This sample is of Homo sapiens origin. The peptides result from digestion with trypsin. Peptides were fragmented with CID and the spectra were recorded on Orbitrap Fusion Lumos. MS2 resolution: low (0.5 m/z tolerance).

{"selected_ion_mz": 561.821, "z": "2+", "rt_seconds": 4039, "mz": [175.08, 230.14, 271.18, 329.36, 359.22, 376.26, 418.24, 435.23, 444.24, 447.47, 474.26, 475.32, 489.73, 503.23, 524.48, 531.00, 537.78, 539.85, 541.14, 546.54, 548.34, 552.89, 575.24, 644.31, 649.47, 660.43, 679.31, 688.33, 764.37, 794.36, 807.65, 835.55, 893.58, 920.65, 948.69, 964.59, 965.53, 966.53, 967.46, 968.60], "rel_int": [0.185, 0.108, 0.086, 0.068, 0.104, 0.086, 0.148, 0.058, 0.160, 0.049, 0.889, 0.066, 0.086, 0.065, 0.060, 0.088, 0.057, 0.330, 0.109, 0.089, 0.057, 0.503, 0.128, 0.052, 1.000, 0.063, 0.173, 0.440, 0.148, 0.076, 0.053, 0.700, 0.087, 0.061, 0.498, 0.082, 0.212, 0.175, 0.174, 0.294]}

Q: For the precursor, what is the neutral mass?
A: Applying (m/z − 1.00728) × 2 yields 1121.627 Da.

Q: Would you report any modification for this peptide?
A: Yep: a TMT 6/10/11-plex tag on the N-terminus.

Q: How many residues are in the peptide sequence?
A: 7 residues long.

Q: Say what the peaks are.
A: y1 (175.08), y3 (435.23), y4 (548.34), y5 (649.47), y6 (764.37), b1 (359.22), b2 (474.26), b3 (575.24), b4 (688.33), b5 (835.55), b6 (948.69), y2-NH3 (271.18), y3-NH3 (418.24), a4 (660.43), a6 (920.65), precursor-H2O^2 (552.89), b2 13C (475.32)

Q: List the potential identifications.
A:
- (tmt)-EDTIFLR (very strong)

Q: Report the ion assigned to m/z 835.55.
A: It is b5 at m/z 835.55: the first 5 residues (EDTIF), charge 1+.

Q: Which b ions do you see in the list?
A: b1, b2, b3, b4, b5 and b6.

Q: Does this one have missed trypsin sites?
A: There are none.

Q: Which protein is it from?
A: Alpha-1-acid glycoprotein 2 (ORM2, P19652), residues 75 to 81; number of other genes with the same peptide: 1.